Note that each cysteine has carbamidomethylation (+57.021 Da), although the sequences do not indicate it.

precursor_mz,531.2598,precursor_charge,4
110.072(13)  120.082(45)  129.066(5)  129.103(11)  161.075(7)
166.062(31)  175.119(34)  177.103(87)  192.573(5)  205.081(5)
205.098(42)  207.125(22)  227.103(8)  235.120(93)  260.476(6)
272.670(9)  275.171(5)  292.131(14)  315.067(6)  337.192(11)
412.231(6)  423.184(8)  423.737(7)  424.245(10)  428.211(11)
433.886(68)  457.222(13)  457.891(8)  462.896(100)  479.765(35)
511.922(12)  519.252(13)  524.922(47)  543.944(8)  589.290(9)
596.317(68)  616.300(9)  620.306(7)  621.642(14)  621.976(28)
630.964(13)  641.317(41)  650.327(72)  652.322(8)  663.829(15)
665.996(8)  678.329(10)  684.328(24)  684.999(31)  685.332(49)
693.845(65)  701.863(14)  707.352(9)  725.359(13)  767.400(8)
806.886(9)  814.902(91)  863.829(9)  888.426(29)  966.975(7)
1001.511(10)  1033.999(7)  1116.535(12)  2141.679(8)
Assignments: y15 2+ = 814.90; y6 = 596.32; y8 = 888.43; y17 3+ 13C = 621.98; y19 3+ = 684.33; y17 3+ = 621.64; y7 = 725.36; imm. H = 110.07; y10 = 1116.54; y1-H2O = 129.10; y9 = 1001.51; y7-H2O = 707.35; y16 3+ = 589.29; int(GMPH) = 423.18; y4 = 412.23; y3 = 275.17; b2 = 129.07
Proposed peptide: AGMPHPETGKDLYEPSHGAK
Estimated confidence: 99%
Theoretical neutral mass: 2120.9949 Da
Mass error: +7.1 ppm
Intensity explained: 24%
Bonds covered: 12 of 19
Species: Homo sapiens

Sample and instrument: Species sampled: Homo sapiens. Precursors were fragmented using HCD.